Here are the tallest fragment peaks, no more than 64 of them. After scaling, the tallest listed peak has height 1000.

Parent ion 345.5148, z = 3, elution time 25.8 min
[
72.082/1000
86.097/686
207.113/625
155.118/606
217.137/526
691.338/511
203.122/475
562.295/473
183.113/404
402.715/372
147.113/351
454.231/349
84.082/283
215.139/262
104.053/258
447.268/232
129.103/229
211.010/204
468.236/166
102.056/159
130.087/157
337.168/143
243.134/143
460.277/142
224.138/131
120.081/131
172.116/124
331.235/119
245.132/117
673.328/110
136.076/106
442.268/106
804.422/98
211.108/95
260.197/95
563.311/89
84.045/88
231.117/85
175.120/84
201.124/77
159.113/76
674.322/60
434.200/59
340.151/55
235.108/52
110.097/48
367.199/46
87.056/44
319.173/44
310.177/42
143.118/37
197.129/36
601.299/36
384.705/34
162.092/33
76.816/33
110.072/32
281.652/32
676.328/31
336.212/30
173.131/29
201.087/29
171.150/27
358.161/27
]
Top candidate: VMLEDGRSK, very high, 99%
Elemental formula: C42H75N13O15S
Mass error: -0.1 ppm
Species: Mus musculus
Measured neutral mass: 1033.523 Da
Order not shown by the fragments: G6-S8
Peaks accounted for: 147.113 = y1; 447.268 = y4; 224.138 = y4^2; 562.295 = y5; 281.652 = y5^2; 691.338 = y6; 804.422 = y7; 402.715 = y7^2; 468.236 = y8^2; 231.117 = b2; 129.103 = y1-H2O; 130.087 = y1-NH3; 673.328 = y6-H2O; 337.168 = y6-H2O^2; 203.122 = a2; 215.139 = internal LE-CO; 217.137 = internal ML-CO; 243.134 = internal LE; 245.132 = internal ML; 340.151 = internal LED-H2O; 358.161 = internal LED; 72.082 = imm(V); 84.045 = imm(E-H2O); 84.082 = imm(K-NH3); 86.097 = imm(L/I); 102.056 = imm(E); 104.053 = imm(M)

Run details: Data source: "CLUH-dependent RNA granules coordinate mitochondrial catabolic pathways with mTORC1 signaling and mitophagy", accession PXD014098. The origin of the sample is Mus musculus. Conditions of this sample: material: primary hepatocytes; genotype: liver-specific Cluh knockout. Peptides were produced with trypsin as the protease. Acquisition: HCD on Q Exactive.